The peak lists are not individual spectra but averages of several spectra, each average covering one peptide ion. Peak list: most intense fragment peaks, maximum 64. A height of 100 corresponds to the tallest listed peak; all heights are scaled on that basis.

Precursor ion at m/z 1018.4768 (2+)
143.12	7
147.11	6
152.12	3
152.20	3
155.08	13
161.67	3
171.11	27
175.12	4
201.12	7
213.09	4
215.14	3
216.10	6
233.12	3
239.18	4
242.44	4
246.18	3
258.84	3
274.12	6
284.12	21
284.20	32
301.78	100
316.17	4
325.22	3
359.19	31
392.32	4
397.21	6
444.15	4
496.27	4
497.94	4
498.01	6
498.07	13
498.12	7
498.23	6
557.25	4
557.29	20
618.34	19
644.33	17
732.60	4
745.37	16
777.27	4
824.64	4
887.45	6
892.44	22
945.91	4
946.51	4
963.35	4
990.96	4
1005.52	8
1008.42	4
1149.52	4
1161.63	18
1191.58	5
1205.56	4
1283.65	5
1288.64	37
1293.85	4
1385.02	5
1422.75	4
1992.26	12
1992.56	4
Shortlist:
1) QGMLSGACPGEIFTSPTPDK - 90%
Modified residues: none
From protein: PEP-dependent dihydroxyacetone kinase, dihydroxyacetone-binding subunit DhaK (dhaK, P76015)
Order taken from the database: Q1-C8, G10-E11, P16-T17, P18-D19
Identified fragments:
mz,ion
147.11,y1
359.19,y3
557.29,y5
644.33,y6
745.37,y7
892.44,y8
1005.52,y9
1191.58,y11
1288.64,y12
216.10,internal SGA
284.12,internal PGE
397.21,internal PGEI

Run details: Organism of origin: Escherichia coli. Fragment ions were generated by HCD.